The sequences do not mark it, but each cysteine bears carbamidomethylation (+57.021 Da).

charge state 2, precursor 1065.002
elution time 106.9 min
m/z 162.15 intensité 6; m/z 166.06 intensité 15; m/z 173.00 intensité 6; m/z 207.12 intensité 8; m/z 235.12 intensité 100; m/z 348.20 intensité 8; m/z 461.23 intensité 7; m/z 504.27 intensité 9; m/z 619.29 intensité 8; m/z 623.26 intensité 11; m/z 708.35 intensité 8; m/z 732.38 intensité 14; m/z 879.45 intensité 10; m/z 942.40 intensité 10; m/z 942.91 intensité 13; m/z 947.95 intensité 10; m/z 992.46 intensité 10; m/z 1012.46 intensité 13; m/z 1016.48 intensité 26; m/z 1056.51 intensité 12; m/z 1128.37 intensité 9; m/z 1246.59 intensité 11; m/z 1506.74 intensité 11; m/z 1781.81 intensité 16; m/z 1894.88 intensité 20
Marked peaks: 504.27 y4, 619.29 y5, 732.38 y6, 879.45 y7, 1246.59 y10, 1506.74 y12, 1781.81 y14, 1894.88 y15, 947.95 y15^2, 1016.48 y16^2, 235.12 b2, 348.20 b3, 623.26 b5, 1012.46 b8, 942.40 b15^2, 207.12 a2, 942.91 b15^2+i
Match: PHLCDFLETHFLDEEVK
Match confidence: high
Formula: C96H141N23O30S
Monoisotopic mass: 2127.9935 Da
Share of listed intensity explained: 80%
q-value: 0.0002
Protein: Ferritin light chain (FTL, P02792)
Protein positions: 124-140
Taxon: Homo sapiens
Peptide ends: one end was not made by the enzyme

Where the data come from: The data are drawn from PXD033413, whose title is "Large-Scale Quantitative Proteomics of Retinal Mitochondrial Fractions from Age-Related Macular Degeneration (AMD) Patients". Material from Homo sapiens was analysed. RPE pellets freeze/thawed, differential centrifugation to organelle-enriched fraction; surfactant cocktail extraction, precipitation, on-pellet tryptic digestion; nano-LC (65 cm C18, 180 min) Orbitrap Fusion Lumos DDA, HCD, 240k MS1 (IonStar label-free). Sample details: material: retinal pigment epithelium, organelle-enriched fraction; clinical group: early AMD (Minnesota Grading System stage 2). Protein digestion was performed with trypsin. These spectra were measured on Orbitrap Fusion Lumos.